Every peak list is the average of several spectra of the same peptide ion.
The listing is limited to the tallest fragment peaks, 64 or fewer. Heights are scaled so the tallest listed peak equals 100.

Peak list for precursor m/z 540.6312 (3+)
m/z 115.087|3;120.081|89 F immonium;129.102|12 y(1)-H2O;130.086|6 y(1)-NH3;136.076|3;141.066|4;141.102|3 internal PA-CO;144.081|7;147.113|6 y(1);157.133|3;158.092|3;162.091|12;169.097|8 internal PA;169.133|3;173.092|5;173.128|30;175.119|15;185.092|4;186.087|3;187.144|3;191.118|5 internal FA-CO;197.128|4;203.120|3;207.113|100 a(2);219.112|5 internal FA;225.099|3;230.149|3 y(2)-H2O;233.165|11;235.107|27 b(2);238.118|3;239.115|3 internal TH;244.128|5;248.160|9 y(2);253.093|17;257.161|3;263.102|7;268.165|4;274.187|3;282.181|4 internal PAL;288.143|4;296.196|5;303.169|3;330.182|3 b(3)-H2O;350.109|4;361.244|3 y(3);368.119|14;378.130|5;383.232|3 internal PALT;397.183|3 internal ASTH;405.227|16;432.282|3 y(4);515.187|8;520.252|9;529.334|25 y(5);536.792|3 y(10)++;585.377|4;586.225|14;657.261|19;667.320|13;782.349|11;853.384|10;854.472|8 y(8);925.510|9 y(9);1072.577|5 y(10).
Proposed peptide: SFLSLFASTHPALTK
Match confidence: confident
Next best: -
Modifications: none
Molecular formula: C76H118N18O21
Bond coverage: 9 of 14

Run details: Sample organism: Escherichia coli. Fragmentation: HCD.